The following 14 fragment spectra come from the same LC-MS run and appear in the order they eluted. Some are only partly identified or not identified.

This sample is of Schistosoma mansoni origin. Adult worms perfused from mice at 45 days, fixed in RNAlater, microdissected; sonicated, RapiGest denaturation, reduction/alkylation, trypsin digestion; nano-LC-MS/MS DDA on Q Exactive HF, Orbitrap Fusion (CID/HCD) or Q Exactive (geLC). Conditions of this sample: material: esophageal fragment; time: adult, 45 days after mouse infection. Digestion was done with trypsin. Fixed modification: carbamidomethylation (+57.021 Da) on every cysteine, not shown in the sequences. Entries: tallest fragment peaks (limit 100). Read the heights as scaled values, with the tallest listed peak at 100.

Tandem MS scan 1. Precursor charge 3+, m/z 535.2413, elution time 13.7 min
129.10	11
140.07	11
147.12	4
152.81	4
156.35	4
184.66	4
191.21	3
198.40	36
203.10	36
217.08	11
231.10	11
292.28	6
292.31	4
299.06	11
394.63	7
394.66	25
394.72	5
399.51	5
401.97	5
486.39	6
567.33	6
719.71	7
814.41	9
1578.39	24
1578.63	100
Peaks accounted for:
814.41 → y7
231.10 → b2
129.10 → y1-H2O
203.10 → a2
Rank 1: TEVTDEDGSEEHKK
ID confidence: 60%

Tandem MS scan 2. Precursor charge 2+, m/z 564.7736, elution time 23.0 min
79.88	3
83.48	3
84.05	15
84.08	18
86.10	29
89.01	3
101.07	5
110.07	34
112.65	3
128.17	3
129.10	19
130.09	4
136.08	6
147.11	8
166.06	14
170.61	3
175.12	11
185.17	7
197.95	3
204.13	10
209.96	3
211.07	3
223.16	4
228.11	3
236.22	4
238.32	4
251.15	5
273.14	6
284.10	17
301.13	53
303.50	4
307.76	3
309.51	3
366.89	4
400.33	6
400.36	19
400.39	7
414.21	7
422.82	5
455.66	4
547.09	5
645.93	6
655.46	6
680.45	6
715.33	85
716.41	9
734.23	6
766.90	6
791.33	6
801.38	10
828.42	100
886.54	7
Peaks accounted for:
175.12 → y1
715.33 → y6
828.42 → y7
301.13 → b2
414.21 → b3
273.14 → a2
223.16 → HL-CO internal
251.15 → HL internal
84.05 → imm Q-NH3
86.10 → imm L/I
101.07 → imm Q
110.07 → imm H
136.08 → imm Y
Rank 1: YHLGMSHQR
ID confidence: 85%
Mods: none | Molecular formula: C48H73N17O13S | Intensity explained: 58% | Bond coverage: 3 of 8 | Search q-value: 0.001

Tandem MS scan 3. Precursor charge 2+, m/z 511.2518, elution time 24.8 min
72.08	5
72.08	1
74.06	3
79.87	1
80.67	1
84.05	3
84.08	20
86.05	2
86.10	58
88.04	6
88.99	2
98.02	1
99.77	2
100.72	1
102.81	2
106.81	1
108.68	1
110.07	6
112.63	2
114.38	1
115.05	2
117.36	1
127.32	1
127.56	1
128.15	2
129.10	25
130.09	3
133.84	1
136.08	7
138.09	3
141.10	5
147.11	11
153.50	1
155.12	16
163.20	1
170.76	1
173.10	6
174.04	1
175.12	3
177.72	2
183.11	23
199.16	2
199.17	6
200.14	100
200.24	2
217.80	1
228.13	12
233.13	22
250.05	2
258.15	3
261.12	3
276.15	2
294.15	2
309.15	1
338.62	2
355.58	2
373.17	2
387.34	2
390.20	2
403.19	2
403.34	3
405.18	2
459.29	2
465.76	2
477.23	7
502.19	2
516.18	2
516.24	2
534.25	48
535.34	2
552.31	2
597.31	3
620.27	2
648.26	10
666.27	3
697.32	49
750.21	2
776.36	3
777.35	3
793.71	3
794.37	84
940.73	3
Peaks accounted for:
147.11 → y1
276.15 → y2
390.20 → y3
477.23 → y4
534.25 → y5
697.32 → y6
794.37 → y7
228.13 → b2
129.10 → y1-H2O
130.09 → y1-NH3
258.15 → y2-H2O
373.17 → y3-NH3
516.24 → y5-H2O
776.36 → y7-H2O
200.14 → a2
233.13 → PY-CO internal
261.12 → PY internal
405.18 → PYGS internal
648.26 → PYGSNE internal
84.05 → imm E-H2O
84.08 → imm K-NH3
86.10 → imm L/I
136.08 → imm Y
Rank 1: NLPYGSNEK
ID confidence: 99%
Mods: none | Molecular formula: C44H68N12O16 | Intensity explained: 74% | Bond coverage: 7 of 8 | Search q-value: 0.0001

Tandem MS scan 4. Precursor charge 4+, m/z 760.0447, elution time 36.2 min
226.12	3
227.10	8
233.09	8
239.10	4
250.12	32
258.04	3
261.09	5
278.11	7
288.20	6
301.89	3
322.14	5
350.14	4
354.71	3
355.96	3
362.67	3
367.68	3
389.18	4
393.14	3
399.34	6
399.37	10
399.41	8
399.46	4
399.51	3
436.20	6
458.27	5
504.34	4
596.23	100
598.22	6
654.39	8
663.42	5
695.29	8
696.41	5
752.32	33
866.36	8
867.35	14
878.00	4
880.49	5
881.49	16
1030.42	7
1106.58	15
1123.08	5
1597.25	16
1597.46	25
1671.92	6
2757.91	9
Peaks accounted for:
436.20 → y3
596.23 → y4
695.29 → y5
752.32 → y6
866.36 → y7
278.11 → b2
393.14 → b3
261.09 → b2-NH3
250.12 → a2
350.14 → YDA internal
Rank 1: NYDPCSHVQCHYDATCYNGVCTCR
ID confidence: 90%
Mods: only the fixed ones | Molecular formula: C122H177N39O43S5 | Intensity explained: 46% | Bond coverage: 7 of 23 | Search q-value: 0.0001

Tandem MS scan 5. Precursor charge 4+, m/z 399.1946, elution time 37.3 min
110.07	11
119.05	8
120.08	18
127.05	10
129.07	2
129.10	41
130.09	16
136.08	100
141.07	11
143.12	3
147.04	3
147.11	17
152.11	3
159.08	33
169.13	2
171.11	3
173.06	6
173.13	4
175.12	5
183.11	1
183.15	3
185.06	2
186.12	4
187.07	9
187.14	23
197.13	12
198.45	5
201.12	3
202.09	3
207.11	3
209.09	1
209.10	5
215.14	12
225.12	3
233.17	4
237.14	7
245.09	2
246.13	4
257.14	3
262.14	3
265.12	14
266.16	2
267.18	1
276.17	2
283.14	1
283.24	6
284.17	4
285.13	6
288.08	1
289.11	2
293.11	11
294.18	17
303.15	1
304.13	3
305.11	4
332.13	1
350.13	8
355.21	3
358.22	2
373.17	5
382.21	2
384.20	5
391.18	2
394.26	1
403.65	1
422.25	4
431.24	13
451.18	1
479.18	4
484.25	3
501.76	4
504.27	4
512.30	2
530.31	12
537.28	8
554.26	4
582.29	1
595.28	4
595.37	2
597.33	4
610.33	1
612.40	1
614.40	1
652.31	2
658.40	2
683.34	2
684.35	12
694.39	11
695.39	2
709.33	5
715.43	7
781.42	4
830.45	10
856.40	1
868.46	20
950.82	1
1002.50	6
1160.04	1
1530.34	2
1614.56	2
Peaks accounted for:
147.11 → y1
294.18 → y2
431.24 → y3
530.31 → y4
658.40 → y5
715.43 → y6
358.22 → y6^2
830.45 → y7
1002.50 → y9
501.76 → y9^2
187.07 → b2
350.13 → b3
479.18 → b4
129.10 → y1-H2O
130.09 → y1-NH3
276.17 → y2-H2O
512.30 → y4-H2O
332.13 → b3-H2O
159.08 → a2
451.18 → a4
143.12 → LG-CO internal
171.11 → LG internal
173.06 → GD internal
186.12 → GK internal
237.14 → VH internal
257.14 → HF-CO internal
265.12 → YE-CO internal
285.13 → HF internal
288.08 → GDD internal
293.11 → YE internal
384.20 → VHF internal
422.25 → GKVH internal
110.07 → imm H
120.08 → imm F
136.08 → imm Y
Rank 1: DAYELGDDGKVHFK
ID confidence: 98%
Mods: none | Molecular formula: C71H104N18O24 | Intensity explained: 59% | Bond coverage: 11 of 13 | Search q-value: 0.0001

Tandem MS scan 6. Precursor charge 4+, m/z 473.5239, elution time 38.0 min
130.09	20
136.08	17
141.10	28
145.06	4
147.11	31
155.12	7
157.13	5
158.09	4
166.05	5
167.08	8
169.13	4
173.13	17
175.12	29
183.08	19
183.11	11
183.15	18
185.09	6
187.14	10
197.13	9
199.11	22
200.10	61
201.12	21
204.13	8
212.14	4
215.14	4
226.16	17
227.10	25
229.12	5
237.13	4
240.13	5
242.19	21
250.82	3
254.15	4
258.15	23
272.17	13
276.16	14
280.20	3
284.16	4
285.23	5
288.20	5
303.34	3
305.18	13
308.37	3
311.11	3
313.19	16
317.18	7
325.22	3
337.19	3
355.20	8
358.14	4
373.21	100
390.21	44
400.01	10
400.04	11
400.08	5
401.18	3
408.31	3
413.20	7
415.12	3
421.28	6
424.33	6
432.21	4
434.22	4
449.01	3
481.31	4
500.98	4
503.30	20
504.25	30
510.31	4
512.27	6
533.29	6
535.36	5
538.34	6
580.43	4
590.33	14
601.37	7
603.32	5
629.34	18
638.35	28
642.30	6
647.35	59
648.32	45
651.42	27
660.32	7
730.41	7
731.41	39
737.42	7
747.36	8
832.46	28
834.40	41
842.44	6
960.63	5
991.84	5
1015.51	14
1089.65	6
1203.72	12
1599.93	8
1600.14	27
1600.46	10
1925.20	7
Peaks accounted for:
147.11 → y1
276.16 → y2
373.21 → y3
504.25 → y4
603.32 → y5
1015.51 → y9
200.10 → b2
313.19 → b3
538.34 → b5
651.42 → b6
130.09 → y1-NH3
258.15 → y2-H2O
355.20 → y3-H2O
183.08 → b2-NH3
212.14 → b4-H2O^2
284.16 → PSV internal
358.14 → MPE internal
413.20 → PSVE internal
512.27 → PSVEV internal
638.35 → PKPSVE internal
Rank 1: AQLKPIPKPSVEVMPEK
ID confidence: 99%
Mods: none | Molecular formula: C86H147N21O24S | Intensity explained: 32% | Bond coverage: 10 of 16 | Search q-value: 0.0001

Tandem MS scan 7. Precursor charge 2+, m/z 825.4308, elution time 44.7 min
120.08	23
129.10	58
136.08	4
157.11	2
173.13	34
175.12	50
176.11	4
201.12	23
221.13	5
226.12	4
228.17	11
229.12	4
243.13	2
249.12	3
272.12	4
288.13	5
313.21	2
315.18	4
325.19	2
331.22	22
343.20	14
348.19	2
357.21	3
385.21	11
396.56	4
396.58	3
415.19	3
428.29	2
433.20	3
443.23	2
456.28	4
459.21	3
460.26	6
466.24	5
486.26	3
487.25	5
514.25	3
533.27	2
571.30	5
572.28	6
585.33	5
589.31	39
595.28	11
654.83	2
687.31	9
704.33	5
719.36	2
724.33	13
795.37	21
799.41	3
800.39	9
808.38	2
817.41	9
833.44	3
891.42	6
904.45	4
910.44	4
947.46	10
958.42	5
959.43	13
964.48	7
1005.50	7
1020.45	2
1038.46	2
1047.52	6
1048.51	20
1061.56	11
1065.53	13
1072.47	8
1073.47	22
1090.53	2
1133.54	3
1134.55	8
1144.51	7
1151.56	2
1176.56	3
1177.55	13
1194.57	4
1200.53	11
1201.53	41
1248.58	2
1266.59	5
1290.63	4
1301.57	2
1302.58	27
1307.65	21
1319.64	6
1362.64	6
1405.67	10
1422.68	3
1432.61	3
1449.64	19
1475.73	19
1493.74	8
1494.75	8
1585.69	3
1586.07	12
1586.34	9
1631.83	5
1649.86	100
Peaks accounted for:
175.12 → y1
331.22 → y2
460.26 → y3
589.31 → y4
704.33 → y5
817.41 → y6
964.48 → y7
1065.53 → y8
533.27 → y8^2
1194.57 → y9
1307.65 → y10
1422.68 → y11
228.17 → b2
343.20 → b3
456.28 → b4
585.33 → b5
833.44 → b7
1061.56 → b9
1319.64 → b11
1475.73 → b12
157.11 → y1-H2O
313.21 → y2-H2O
443.23 → y3-NH3
571.30 → y4-H2O
572.28 → y4-NH3
687.31 → y5-NH3
799.41 → y6-H2O
800.39 → y6-NH3
947.46 → y7-NH3
1047.52 → y8-H2O
1048.51 → y8-NH3
1176.56 → y9-H2O
1177.55 → y9-NH3
1290.63 → y10-NH3
1405.67 → y11-NH3
325.19 → b3-H2O
428.29 → a4
1649.86 → parent
357.21 → KDL internal
415.19 → EER internal
459.21 → DLET internal
486.26 → KDLE internal
120.08 → imm F
Rank 1: VKDLETFLDEERR
ID confidence: 99%
Mods: none | Molecular formula: C71H116N20O25 | Intensity explained: 50% | Bond coverage: 11 of 12 | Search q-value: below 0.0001
Likely interfering peptide: TVFTGANYAEEYQR, charge 2, m/z 824.89; its peaks: b2 201.12, b3 348.19, y3 466.24, y4 595.28, y5 724.33, y6 795.37, y7 958.42, y8 1072.47, y10 1200.53, y11 1301.57

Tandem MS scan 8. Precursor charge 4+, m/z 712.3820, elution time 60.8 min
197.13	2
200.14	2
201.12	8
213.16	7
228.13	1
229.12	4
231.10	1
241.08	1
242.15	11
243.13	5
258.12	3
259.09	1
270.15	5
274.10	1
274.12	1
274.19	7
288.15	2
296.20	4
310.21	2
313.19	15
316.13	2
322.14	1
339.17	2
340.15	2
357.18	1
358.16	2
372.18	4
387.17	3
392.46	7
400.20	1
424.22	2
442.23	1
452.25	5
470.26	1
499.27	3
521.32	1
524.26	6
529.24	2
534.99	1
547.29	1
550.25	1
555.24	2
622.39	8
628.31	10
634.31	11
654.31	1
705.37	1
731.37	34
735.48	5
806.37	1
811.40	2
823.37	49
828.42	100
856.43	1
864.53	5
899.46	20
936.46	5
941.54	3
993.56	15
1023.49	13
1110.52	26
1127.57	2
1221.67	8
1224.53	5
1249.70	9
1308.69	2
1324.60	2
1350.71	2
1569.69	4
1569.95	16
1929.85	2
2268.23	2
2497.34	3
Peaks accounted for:
274.19 → y2
547.29 → y5
634.31 → y6
731.37 → y7
828.42 → y8
899.46 → y9
1127.57 → y11
242.15 → b3
313.19 → b4
499.27 → b5
628.31 → b6
1249.70 → b12
811.40 → y8-NH3
201.12 → EV-CO internal
213.16 → LV internal
229.12 → EV internal
231.10 → EE-CO internal
241.08 → EE-H2O internal
243.13 → IE internal
258.12 → AW internal
259.09 → EE internal
274.10 → SGE internal
310.21 → PLV internal
316.13 → WE internal
340.15 → EEV-H2O internal
358.16 → EEV internal
372.18 → IEE internal
387.17 → AWE internal
442.23 → EPSK internal
555.24 → PPSSGE internal
622.39 → PSKPLV internal
Rank 1: AAVAWEPSKPLVIEEVEVAPPSSGEVR
ID confidence: 90%
Mods: none | Molecular formula: C128H204N32O41 | Intensity explained: 56% | Bond coverage: 12 of 26 | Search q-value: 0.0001

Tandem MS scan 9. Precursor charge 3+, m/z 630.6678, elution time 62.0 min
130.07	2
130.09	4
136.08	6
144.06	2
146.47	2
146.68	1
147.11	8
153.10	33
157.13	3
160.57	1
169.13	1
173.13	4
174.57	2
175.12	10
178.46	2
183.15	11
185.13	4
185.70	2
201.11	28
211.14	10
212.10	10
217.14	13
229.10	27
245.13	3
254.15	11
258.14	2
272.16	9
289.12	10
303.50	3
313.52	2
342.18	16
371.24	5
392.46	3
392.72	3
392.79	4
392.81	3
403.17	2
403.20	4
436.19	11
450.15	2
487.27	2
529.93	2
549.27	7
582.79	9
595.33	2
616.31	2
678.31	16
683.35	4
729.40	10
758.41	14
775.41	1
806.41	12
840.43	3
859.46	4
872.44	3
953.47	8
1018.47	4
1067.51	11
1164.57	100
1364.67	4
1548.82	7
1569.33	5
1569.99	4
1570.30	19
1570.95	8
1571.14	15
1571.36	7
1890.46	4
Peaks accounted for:
147.11 → y1
436.19 → y3
549.27 → y4
678.31 → y5
806.41 → y6
953.47 → y7
1067.51 → y8
1164.57 → y9
582.79 → y9^2
1548.82 → y13
840.43 → y14^2
211.14 → b2
342.18 → b3
872.44 → b15^2
130.09 → y1-NH3
258.14 → y2-H2O
595.33 → b6-H2O
183.15 → a2
157.13 → LA-CO internal
185.13 → LA internal
201.11 → PM-CO internal
212.10 → PN internal
217.14 → ML-CO internal
229.10 → PM internal
245.13 → ML internal
254.15 → LAS-H2O internal
272.16 → LAS internal
403.20 → MLAS internal
487.27 → PNFK internal
616.31 → PNFKE internal
729.40 → PNFKEI internal
Rank 1: IPMLASLPNFKEICEK
ID confidence: 99%
Mods: only the fixed ones | Molecular formula: C85H140N20O24S2 | Intensity explained: 65% | Bond coverage: 10 of 15 | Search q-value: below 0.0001

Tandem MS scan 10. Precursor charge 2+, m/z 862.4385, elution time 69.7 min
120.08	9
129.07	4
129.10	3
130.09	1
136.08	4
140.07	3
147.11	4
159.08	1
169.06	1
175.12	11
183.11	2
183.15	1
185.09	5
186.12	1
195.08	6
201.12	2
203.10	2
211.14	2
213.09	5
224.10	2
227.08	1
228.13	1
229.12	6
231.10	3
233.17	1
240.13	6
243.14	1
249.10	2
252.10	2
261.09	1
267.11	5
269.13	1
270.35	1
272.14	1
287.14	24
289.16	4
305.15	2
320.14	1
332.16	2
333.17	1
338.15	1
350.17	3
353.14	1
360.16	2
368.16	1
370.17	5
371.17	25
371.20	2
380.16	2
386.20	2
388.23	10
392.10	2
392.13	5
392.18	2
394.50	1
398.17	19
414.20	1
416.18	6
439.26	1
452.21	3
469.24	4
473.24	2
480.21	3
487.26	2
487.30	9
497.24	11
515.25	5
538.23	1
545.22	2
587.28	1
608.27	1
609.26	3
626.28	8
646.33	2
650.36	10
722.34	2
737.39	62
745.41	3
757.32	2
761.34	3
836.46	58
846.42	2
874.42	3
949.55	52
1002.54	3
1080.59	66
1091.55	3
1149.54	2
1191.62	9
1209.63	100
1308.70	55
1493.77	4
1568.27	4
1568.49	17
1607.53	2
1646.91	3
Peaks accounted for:
175.12 → y1
289.16 → y2
388.23 → y3
487.30 → y4
650.36 → y5
737.39 → y6
836.46 → y7
949.55 → y8
1080.59 → y9
1209.63 → y10
1308.70 → y11
1493.77 → y13
231.10 → b2
416.18 → b4
515.25 → b5
272.14 → y2-NH3
371.20 → y3-NH3
1191.62 → y10-H2O
213.09 → b2-H2O
398.17 → b4-H2O
497.24 → b5-H2O
626.28 → b6-H2O
757.32 → b7-H2O
203.10 → a2
159.08 → TG internal
201.12 → VE-CO internal
228.13 → QV internal
229.12 → VE internal
261.09 → EM internal
269.13 → TGQ-H2O internal
287.14 → TGQ internal
332.16 → VSY-H2O internal
350.17 → VSY internal
360.16 → VEM internal
386.20 → TGQV internal
414.20 → GQVE internal
473.24 → VEML internal
136.08 → imm Y
Rank 1: ETGQVEMLVSYVVNR
ID confidence: 99%
Mods: none | Molecular formula: C74H122N20O25S | Intensity explained: 76% | Bond coverage: 12 of 14 | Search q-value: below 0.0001

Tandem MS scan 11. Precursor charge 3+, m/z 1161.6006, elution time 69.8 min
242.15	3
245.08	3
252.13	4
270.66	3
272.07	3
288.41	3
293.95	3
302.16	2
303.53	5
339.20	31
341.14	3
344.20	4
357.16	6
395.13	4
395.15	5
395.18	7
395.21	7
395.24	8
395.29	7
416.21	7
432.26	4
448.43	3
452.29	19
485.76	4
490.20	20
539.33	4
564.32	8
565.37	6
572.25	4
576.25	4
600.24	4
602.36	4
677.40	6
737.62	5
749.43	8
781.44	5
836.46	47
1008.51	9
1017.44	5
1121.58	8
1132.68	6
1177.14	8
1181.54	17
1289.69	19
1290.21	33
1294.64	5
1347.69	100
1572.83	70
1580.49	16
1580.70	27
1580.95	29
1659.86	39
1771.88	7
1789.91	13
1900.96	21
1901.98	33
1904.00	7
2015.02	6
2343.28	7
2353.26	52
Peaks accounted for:
432.26 → y4
602.36 → y6
749.43 → y7
836.46 → y8
1008.51 → y10
1121.58 → y11
1347.69 → y13
1572.83 → y15
1659.86 → y16
1901.98 → y18
2353.26 → y22
1177.14 → y22^2
1289.69 → y24^2
416.21 → b4
576.25 → b5
1771.88 → y17-NH3
242.15 → LQ internal
339.20 → QPL internal
341.14 → DPQ internal
452.29 → PLQI internal
490.20 → CTLD internal
564.32 → PQPLQ internal
565.37 → PLQII internal
677.40 → PQPLQI internal
Rank 1: VTSQCTLDPQPLQIIESPKPEIGDSFGIGLSR
ID confidence: 90%
Mods: only the fixed ones | Molecular formula: C152H248N40O51S | Intensity explained: 63% | Bond coverage: 14 of 31 | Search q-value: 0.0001

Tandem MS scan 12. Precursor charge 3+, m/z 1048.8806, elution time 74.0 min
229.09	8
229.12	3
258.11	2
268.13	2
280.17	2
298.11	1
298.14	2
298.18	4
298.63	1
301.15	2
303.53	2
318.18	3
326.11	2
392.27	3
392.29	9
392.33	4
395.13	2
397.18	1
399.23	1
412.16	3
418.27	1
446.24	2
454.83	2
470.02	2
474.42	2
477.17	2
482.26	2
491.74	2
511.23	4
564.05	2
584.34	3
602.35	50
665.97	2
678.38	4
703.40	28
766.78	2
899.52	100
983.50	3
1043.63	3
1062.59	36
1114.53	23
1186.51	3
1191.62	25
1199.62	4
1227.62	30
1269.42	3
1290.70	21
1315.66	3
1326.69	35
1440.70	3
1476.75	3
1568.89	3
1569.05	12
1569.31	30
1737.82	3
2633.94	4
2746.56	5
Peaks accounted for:
418.27 → y4
602.35 → y6
703.40 → y7
899.52 → y9
1062.59 → y10
1191.62 → y11
1290.70 → y12
318.18 → b3
446.24 → b4
983.50 → b9
1114.53 → b10
1227.62 → b11
1326.69 → b12
584.34 → y6-H2O
1737.82 → b16-H2O
1199.62 → a11
229.09 → NN internal
229.12 → VE internal
258.11 → QE internal
280.17 → PVT-H2O internal
298.18 → PVT internal
301.15 → NSV internal
399.23 → PSTL internal
482.26 → PVTPS internal
Rank 1: FGLQEALSHMIVNNNSVVEYPVTPSTLGK
ID confidence: 90%
Mods: none | Molecular formula: C140H222N36O44S | Intensity explained: 76% | Bond coverage: 13 of 28 | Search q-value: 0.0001

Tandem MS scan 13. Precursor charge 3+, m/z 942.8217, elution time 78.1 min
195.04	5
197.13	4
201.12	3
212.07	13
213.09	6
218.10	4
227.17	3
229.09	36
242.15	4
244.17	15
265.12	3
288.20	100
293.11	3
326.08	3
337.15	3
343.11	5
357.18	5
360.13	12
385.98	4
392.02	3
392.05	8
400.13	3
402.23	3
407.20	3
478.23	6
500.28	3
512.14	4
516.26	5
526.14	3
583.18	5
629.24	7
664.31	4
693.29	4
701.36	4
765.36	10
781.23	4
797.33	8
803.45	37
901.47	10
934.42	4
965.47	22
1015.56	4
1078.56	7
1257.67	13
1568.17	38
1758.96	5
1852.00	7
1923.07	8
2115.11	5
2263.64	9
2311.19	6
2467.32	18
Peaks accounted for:
288.20 → y2
500.28 → y4
803.45 → y6
402.23 → y6^2
2467.32 → y22
229.09 → b2
360.13 → b3
212.07 → b2-NH3
343.11 → b3-NH3
400.13 → b4-NH3
213.09 → PD internal
227.17 → IL internal
242.15 → QL internal
357.18 → QLD internal
516.26 → DFRP internal
Rank 1: NNMGEAAAETILIIEPQLDFRPDLR
ID confidence: 60%
Likely interfering peptide: YELQDVWPDSVDDSVITVTWSM(+15.99)PK, charge 3, m/z 942.78; its peaks: y2 244.17, b2 293.11, y4 478.23, y5 664.31, y6 765.36, b7 934.42, y8 965.47, y9 1078.56

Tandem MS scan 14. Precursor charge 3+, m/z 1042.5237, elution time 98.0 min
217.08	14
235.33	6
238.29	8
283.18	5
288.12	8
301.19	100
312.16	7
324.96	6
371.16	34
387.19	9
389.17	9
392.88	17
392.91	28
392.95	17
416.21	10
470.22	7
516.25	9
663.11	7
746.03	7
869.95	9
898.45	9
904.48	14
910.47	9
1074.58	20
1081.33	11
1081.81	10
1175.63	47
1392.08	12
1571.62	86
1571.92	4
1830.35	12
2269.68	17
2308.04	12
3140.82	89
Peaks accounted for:
301.19 → y3
416.21 → y4
904.48 → y8
1074.58 → y10
1175.63 → y11
217.08 → b2
288.12 → b3
389.17 → b4
898.45 → b9
283.18 → y3-H2O
371.16 → b4-H2O
470.22 → b5-H2O
312.16 → VDP internal
387.19 → ATVD internal
Rank 1: SEATVDPVVGGAYSVFSGNITGIFDLLDPGK
ID confidence: 90%
Mods: none | Molecular formula: C141H217N33O47 | Intensity explained: 44% | Bond coverage: 9 of 30 | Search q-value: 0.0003